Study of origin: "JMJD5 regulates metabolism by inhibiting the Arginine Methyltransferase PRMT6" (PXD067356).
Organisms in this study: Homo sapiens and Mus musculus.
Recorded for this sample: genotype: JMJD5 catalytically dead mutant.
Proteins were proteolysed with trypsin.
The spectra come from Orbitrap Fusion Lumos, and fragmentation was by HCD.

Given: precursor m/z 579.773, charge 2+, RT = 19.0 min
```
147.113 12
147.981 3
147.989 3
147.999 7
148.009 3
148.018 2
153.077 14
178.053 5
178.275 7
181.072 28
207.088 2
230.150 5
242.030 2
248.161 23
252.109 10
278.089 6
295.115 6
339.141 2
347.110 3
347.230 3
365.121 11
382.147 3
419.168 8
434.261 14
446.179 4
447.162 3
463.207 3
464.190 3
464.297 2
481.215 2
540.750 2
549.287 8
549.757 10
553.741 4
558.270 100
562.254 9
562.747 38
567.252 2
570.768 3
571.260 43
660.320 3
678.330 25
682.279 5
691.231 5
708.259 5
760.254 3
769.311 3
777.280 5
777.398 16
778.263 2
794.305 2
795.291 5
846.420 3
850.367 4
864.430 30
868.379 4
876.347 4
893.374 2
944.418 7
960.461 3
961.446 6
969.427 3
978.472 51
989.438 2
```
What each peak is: y1 at 147.113, y2 at 248.161, y3 at 347.230, y4 at 434.261, y5 at 549.287, y6 at 678.330, y7 at 777.398, y8 at 864.430, y9 at 978.472, b1 at 181.072, b2 at 295.115, b3 at 382.147, b4 at 481.215, y2-H2O at 230.150, y6-H2O at 660.320, y8-H2O at 846.420, y9-H2O at 960.461, y9-NH3 at 961.446, b2-NH3 at 278.089, b3-NH3 at 365.121, b4-H2O at 463.207, b4-NH3 at 464.190, b6-NH3 at 708.259, b7-H2O at 794.305, b7-NH3 at 795.291, b8-H2O at 893.374, a1 at 153.077, precursor-H2O^2 at 570.768, precursor-NH3^2 at 571.260
Peptide: [Carbamyl]-HNSVEDSVTK 0.90
Modifications: carbamylation on the N-terminus | Formula: C46H75N15O20 | Calculated mass: 1157.5313 Da | Explained intensity: 55% | Bonds covered: 9 of 9 | Protein's organism: Homo sapiens | Observed mass: 1157.531 Da | Residues the ladder does not order: none